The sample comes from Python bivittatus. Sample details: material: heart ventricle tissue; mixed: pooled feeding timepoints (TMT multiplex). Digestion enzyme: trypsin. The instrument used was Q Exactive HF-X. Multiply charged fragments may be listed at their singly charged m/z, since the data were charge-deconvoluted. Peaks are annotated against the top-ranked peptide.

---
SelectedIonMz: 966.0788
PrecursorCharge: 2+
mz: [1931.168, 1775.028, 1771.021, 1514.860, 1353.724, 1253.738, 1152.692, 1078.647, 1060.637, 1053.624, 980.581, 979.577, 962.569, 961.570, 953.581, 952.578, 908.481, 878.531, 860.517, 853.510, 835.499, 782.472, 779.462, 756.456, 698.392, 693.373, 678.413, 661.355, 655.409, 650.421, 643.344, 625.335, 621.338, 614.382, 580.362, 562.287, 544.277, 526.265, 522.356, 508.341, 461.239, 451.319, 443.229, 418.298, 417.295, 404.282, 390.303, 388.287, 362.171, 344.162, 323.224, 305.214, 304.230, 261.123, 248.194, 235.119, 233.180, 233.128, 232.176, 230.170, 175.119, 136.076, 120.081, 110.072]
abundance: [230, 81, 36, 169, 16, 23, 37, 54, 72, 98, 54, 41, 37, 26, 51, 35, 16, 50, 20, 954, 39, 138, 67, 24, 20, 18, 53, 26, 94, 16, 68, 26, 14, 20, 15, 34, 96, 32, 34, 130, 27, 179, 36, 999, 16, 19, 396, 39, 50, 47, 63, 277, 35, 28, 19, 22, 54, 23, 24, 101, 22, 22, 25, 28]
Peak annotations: 120.081 (immonium F); 136.076 (immonium Y); 233.128 (PY-CO internal); 261.123 (PY internal); 305.214 (whole tag); 344.162 (PYT-H2O internal); 362.171 (PYT internal); 390.303 (a1); 418.298 (b1); 451.319 (y1); 461.239 (PYTV internal); 508.341 (y2); 562.287 (PYTVT internal); 650.421 (a3); 655.409 (y3); 661.355 (PYTVTV internal); 678.413 (b3); 756.456 (y4); 779.462 (b4); 835.499 (y5-H2O); 853.510 (y5); 860.517 (b5-H2O); 878.531 (b5); 952.578 (y6); 961.570 (b6-H2O); 979.577 (b6); 1053.624 (y7); 1060.637 (b7-H2O); 1078.647 (b7); 1152.692 (y8); 1253.738 (y9)
Best match: (tmtpro)-IPYTVTVPTFGK(tmtpro)
Estimated confidence: 99%
Chemical formula: C80[13C]14H149N15[15N]4O23
Theoretical neutral mass: 1930.1425 Da
Explained intensity: 71%
Bond coverage: 10 of 11
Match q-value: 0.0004
Protein's organism: Python bivittatus
Observed mass: 1930.143 Da